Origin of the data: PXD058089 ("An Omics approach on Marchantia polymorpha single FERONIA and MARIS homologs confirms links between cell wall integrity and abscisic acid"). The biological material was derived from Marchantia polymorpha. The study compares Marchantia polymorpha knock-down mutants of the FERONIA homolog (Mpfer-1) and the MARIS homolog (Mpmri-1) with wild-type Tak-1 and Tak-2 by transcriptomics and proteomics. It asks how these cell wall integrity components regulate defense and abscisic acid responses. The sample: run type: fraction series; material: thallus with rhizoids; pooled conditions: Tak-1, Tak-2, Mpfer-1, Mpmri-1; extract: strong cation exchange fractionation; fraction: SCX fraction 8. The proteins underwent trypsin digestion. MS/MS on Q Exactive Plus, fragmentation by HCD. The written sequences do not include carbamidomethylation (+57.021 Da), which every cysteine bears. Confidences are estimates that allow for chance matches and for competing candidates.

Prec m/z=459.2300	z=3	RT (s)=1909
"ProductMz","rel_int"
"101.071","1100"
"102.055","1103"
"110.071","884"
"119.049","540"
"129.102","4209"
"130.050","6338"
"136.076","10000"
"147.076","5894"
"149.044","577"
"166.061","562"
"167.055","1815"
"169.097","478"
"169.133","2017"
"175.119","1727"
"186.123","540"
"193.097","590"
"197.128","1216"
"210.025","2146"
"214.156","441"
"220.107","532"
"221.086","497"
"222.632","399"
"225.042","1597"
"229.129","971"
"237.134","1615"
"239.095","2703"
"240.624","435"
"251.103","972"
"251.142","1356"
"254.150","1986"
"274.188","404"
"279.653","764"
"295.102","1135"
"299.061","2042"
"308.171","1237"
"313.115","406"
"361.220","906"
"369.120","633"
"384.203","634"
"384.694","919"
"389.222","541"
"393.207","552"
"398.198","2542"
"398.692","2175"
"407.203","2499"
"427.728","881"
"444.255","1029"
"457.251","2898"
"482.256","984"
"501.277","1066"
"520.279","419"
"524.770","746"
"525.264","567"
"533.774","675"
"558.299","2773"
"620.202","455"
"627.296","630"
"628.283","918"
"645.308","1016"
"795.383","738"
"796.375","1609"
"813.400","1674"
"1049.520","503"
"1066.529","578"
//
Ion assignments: 101.071: a1; 102.055: imm(E); 110.071: imm(H); 130.050: y1-17; 136.076: imm(Y); 147.076: y1; 169.097: int. PA; 169.133: int. PV-28; 197.128: int. PV; 214.156: a2; 254.150: int. PVG; 398.198: b7-18^2; 398.692: b7-17^2; 407.203: b7^2; 524.770: b10-18^2; 525.264: b10-17^2; 533.774: b10^2; 627.296: b5-18; 628.283: b5-17; 645.308: b5; 795.383: b7-18; 796.375: b7-17; 813.400: b7; 1049.520: b10-17
Possible sequences:
- QLHEHPAPVGYQ	good, 90%
Modifications: none
Calculated monoisotopic mass: 1374.6680 Da
Precursor error: +0.1 ppm
Intensity explained: 51%
Protein: Ubiquinol oxidase (AXG93_4620s1360, A0A176VYI1)
Observed mass: 1374.668 Da
Residues the ladder does not order: Q1-H5, P6-A7, P8-G10